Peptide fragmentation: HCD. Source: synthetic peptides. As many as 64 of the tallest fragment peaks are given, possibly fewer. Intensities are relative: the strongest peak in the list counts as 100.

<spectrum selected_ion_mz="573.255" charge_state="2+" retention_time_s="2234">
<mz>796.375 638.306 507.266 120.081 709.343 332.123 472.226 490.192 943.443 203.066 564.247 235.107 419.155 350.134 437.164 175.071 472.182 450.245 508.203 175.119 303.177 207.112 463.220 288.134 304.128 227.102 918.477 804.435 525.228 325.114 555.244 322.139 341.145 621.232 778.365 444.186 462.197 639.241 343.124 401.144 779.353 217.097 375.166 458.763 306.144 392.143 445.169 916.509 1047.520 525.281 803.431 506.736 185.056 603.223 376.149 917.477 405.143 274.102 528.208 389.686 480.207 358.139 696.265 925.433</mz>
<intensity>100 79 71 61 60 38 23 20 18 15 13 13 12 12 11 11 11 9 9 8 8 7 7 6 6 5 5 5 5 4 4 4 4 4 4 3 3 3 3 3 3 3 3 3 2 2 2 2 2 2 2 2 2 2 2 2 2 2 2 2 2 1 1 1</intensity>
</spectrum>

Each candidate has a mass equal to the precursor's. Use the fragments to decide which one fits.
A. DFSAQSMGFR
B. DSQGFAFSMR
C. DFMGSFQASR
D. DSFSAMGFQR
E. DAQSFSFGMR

DSFSAMGFQR, listed as D. Compare the matched b and y ions: 3 for A, 4 for B, 1 for C, 15 for D and 1 for E.

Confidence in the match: very high
Assignments: y1 = 175.12; y2 = 303.18; y3 = 450.25; y4 = 507.27; y5 = 638.31; y6 = 709.34; y7 = 796.38; y8 = 943.44; y8 2+ = 472.23; b2 = 203.07; b3 = 350.13; b4 = 437.16; b5 = 508.20; b6 = 639.24; b7 = 696.27; y7-H2O = 778.37; y7-NH3 = 779.35; y7-H2O 2+ = 389.69; y8-H2O = 925.43; y8-H2O 2+ = 463.22; y9-H2O 2+ = 506.74; b2-H2O = 185.06; b3-H2O = 332.12; b4-H2O = 419.16; b5-H2O = 490.19; b6-H2O = 621.23; a2 = 175.07; a3 = 322.14; a5 = 480.21; p-H2O 2+ = 564.25; int. SF-CO = 207.11; int. SF-H2O = 217.10; int. SF = 235.11; int. FSA-H2O = 288.13; int. FSA = 306.14; immonium F = 120.08